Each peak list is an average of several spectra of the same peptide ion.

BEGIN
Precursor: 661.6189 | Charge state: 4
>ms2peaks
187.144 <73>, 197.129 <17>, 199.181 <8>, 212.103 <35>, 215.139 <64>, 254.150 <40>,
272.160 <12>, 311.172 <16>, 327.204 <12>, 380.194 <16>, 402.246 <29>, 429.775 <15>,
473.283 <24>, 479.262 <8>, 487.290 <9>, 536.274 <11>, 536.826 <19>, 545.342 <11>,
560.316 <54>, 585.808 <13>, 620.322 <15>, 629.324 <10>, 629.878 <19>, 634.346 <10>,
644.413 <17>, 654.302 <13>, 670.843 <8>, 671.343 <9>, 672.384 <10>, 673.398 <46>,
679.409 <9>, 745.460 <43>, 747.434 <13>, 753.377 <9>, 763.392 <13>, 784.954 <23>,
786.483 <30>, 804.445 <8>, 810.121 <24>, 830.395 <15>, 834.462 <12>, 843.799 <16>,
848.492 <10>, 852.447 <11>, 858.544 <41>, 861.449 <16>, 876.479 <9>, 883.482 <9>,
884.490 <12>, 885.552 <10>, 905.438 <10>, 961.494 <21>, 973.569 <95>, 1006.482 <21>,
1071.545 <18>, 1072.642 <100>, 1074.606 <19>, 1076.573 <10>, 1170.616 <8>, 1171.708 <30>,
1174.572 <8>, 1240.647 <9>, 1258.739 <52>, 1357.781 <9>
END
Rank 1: LTGMAFRVPTPN[Deamidated]VSVVDLTVRLEK, probability 99%
Molecular formula: C118H199N31O35S
Calculated monoisotopic mass: 2642.4466 Da
Bond coverage: 12 of 23
Protein's organism: Escherichia coli
Order taken from the database: L1-T2, M4-V8, P9-N12, R21-K24
Explained peaks:
  1072.642 y9
  973.569 y8
  187.144 a2
  215.139 b2
  1258.739 y11
  745.460 y6
  858.544 y7
  254.150 b3-H2O
  1171.708 y10
  629.878 y11 2+
  536.826 y9 2+
  644.413 y5
  197.129 b2-H2O
  429.775 y7 2+
  884.490 y16 2+
  272.160 b3
  545.342 y4
  848.492 a8
  679.409 y12 2+
  487.290 y8 2+
  876.479 b8

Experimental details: Taxonomy: Escherichia coli. Fragment ions were generated by HCD.